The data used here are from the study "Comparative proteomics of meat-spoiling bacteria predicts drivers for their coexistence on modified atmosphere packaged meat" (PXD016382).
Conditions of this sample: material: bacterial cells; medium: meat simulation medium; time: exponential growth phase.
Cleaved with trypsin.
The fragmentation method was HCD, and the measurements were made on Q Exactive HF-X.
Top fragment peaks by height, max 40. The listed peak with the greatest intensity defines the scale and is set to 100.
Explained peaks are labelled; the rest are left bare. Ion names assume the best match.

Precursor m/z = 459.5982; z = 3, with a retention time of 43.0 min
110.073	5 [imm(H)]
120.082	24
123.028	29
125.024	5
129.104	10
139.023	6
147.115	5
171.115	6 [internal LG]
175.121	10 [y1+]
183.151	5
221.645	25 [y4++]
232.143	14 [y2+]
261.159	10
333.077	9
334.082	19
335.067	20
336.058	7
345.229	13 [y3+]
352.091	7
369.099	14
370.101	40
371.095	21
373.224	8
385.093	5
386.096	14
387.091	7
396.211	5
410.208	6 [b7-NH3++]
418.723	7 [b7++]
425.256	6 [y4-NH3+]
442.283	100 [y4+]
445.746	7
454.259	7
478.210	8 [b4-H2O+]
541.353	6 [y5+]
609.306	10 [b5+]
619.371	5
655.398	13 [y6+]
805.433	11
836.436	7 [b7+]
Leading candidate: DDKHLLNVPLGR (confidence 0.99)
PTMs: none
Molecular formula: C60H101N19O18
Calculated monoisotopic mass: 1375.7572 Da
Share of listed intensity explained: 44%